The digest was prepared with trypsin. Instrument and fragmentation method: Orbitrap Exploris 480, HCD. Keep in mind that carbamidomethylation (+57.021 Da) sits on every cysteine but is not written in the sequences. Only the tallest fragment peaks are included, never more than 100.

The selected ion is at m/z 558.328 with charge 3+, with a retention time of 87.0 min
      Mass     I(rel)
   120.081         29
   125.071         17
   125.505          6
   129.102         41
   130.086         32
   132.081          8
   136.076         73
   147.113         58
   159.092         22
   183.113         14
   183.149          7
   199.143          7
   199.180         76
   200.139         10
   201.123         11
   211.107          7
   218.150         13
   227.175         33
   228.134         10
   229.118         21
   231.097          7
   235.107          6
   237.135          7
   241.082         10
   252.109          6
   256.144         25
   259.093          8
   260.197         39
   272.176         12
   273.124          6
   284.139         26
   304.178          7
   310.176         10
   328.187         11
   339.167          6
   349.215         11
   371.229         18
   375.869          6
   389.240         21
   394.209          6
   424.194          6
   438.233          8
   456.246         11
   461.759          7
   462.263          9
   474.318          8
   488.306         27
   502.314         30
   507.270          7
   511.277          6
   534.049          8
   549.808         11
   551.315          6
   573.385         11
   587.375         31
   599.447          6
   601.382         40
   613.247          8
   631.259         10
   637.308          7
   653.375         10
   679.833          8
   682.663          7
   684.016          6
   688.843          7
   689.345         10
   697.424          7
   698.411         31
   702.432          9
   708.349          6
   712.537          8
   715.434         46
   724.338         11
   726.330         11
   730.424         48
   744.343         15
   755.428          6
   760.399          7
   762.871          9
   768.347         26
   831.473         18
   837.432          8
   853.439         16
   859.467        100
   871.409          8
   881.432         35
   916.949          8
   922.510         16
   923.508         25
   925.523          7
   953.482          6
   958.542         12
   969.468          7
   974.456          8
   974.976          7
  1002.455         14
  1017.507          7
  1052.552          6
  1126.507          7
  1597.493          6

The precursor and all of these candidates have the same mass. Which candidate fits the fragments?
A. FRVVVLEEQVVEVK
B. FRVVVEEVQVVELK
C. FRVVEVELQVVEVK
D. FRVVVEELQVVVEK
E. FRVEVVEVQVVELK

B fits best. Matched b and y ions: 4 for A, 12 for B, 5 for C, 6 for D and 10 for E.

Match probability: 99%
Fragment matches: 120.081 [imm. F], 129.102 [y1-H2O], 130.086 [y1-NH3], 147.113 [y1], 260.197 [y2], 304.178 [b2], 310.176 [internal-VVE-H2O], 328.187 [internal-VVE], 349.215 [y6-H2O++], 371.229 [y3-H2O], 389.240 [y3], 456.246 [internal-EVQV], 474.318 [a4], 488.306 [y4], 502.314 [b4], 573.385 [a5], 587.375 [y5], 601.382 [b5], 697.424 [y6-H2O], 698.411 [y6-NH3], 702.432 [a6], 715.434 [y6], 730.424 [b6], 831.473 [a7], 859.467 [b7], 958.542 [b8]